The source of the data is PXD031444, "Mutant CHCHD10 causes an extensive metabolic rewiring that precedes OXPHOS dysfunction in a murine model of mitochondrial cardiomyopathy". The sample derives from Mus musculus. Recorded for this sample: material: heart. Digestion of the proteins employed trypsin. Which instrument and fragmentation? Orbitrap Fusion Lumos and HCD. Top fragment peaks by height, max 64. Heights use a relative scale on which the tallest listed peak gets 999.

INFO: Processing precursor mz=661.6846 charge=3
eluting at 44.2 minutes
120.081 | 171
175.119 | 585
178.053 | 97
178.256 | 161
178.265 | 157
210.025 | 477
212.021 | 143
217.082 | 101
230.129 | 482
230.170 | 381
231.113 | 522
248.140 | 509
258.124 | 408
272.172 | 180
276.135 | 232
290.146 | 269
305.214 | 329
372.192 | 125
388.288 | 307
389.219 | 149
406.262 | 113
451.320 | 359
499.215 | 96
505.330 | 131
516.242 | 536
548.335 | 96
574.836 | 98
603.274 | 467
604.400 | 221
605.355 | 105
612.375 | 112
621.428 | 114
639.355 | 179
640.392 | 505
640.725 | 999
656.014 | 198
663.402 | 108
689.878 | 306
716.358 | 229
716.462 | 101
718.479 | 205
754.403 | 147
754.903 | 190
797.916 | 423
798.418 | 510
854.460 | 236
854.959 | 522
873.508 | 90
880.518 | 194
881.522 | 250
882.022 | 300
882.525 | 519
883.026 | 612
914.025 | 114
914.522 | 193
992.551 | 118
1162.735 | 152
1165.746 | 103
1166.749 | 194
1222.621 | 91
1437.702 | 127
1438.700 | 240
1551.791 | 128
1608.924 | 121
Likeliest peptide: QFLSETEK(tmtpro)LSPEDR
Conf.: almost certain, 99%
Alternatives: none
PTMs: a TMTpro tag on K8 | Calculated mass: 1982.0281 Da | Precursor mass error: +1.9 ppm | Intensity explained: 39% | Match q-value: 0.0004
Peak labels: 175.119 (y1) | 516.242 (y4) | 798.418 (y11(2+) iso1) | 248.140 (a2) | 603.274 (y5) | 797.916 (y11(2+)) | 258.124 (b2-H2O) | 305.214 (cleaved tag) | 689.878 (y9(2+)) | 290.146 (y2) | 854.460 (y12(2+)) | 276.135 (b2) | 716.358 (y6) | 656.014 (parent-NH3(3+)) | 754.903 (y10(2+) iso1) | 639.355 (y8(2+)) | 120.081 (immonium F) | 389.219 (b3) | 754.403 (y10(2+)) | 372.192 (b3-NH3) | 663.402 (int. TEK(tmtpro)) | 574.836 (y7(2+)) | 499.215 (y4-NH3)